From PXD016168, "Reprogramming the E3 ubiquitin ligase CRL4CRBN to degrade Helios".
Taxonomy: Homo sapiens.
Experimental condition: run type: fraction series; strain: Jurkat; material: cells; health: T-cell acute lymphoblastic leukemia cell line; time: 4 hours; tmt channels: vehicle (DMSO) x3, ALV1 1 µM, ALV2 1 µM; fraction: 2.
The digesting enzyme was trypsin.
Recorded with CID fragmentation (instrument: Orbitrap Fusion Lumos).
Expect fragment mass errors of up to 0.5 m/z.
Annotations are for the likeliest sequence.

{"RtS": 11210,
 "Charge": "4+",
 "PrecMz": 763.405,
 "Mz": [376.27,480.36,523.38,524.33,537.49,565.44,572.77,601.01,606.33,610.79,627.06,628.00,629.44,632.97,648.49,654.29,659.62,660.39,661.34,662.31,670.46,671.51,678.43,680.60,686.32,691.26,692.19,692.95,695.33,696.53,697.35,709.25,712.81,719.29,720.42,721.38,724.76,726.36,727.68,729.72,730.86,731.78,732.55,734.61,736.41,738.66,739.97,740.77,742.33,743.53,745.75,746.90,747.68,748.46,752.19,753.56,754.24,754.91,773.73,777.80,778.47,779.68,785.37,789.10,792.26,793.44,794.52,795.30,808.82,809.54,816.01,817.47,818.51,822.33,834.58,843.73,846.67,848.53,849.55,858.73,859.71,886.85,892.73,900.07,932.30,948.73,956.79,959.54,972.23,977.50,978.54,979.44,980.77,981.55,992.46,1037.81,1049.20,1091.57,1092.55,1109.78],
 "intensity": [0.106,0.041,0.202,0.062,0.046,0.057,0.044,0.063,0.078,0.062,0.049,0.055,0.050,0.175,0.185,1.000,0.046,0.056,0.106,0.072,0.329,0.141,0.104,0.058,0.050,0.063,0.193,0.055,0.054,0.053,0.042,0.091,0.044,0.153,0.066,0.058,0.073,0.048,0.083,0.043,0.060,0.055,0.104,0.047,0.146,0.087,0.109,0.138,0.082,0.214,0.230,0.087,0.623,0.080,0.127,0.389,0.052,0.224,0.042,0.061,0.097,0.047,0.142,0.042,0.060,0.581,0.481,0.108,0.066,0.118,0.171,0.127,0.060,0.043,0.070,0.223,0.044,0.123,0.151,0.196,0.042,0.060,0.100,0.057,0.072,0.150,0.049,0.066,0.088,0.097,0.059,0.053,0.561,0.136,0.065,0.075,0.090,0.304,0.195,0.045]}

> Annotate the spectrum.
376.27 → y(1)
523.38 → y(2)
524.33 → y(2) isotope
565.44 → b(3)
654.29 → y(14)+++
670.46 → y(3)
671.51 → y(3) isotope
678.43 → b(4)
753.56 → y(17)+++
793.44 → b(5)
817.47 → y(4)
818.51 → y(4) isotope
843.73 → b(20)+++
858.73 → y(12)++
892.73 → b(21)+++
959.54 → b(7)-H2O
977.50 → b(7)
978.54 → b(7) isotope
980.77 → y(14)++
1049.20 → b(17)++
1091.57 → b(8)
1092.55 → b(8) isotope

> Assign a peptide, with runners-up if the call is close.
[TMT6plex]-AYTIDPSNPM[Oxidation]VLNHLANHFFFK[TMT6plex], probability 99%

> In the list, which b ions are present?
b3, b4, b5, b7, b8, b17, b20 and b21.

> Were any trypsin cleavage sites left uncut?
No, none.

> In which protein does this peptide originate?
RNA polymerase-associated protein CTR9 homolog (CTR9, Q6PD62), residues 261 to 282.